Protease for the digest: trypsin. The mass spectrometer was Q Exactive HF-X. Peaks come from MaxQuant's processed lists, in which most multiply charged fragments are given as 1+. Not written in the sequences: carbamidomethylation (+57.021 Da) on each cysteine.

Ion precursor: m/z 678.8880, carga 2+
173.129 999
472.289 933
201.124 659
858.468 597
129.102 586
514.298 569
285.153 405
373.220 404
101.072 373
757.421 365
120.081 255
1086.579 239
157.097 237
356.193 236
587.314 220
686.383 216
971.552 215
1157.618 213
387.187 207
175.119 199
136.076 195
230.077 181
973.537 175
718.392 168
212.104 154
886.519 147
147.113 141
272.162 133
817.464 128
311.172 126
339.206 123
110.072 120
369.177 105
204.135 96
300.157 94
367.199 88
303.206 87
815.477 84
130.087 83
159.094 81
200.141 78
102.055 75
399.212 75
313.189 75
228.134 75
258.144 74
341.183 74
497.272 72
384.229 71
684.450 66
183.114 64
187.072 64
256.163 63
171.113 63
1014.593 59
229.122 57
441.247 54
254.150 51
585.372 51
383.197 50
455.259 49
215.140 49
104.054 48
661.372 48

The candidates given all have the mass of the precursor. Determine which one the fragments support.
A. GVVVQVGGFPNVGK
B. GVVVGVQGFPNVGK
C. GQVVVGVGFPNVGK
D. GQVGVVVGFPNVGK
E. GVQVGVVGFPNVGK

Select E (GVQVGVVGFPNVGK). Totals of matched b and y ions: 8 for A, 8 for B, 10 for C, 9 for D and 12 for E.

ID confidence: 99%
Ion assignments: 147.11 = y1, 204.14 = y2, 303.21 = y3, 514.30 = y5, 661.37 = y6, 718.39 = y7, 817.46 = y8, 973.54 = y10, 157.10 = b2, 285.15 = b3, 384.23 = b4, 441.25 = b5, 130.09 = y1-NH3, 497.27 = y5-NH3, 367.20 = b4-NH3, 129.10 = a2, 311.17 = int(PNV), 313.19 = int(GVVG), 101.07 = immonium Q, 120.08 = immonium F